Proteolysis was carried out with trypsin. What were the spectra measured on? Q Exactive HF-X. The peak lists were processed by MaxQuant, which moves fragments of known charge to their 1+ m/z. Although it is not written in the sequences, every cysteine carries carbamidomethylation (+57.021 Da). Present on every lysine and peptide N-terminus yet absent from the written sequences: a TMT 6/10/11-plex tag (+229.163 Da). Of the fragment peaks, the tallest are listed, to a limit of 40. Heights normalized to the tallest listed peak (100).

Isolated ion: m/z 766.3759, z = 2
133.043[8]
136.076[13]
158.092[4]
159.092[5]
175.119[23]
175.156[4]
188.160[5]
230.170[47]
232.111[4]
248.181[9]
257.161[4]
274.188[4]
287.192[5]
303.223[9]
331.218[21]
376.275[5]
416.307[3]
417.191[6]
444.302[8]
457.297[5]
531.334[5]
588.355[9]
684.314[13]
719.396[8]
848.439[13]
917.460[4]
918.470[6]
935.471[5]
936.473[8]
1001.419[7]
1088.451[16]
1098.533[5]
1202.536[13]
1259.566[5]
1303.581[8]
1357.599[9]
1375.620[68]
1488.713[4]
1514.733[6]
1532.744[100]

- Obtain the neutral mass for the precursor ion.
  1530.737 Da, the result of (m/z minus 1.00728) times 2.

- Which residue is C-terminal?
  Arginine (R).

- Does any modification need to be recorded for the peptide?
  No, nothing to report.

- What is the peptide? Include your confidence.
  TLSGMESYCVR
Est. probability: 99%

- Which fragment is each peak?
  133.043: imm C(cam), 136.076: imm Y, 158.092: y1-NH3, 175.119: y1, 230.170: intact tag, 257.161: y2-NH3, 274.188: y2, 303.223: a1, 331.218: b1, 416.307: a2, 417.191: y3-NH3, 444.302: b2, 531.334: b3, 588.355: b4, 684.314: y5, 719.396: b5, 848.439: b6, 917.460: b7-H2O, 935.471: b7, 1001.419: y8, 1088.451: y9, 1098.533: b8

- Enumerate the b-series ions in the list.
  b1, b2, b3, b4, b5, b6, b7 and b8.

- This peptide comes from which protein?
  T-complex protein 1 subunit delta (CCT4, P50991), residues 442 to 452.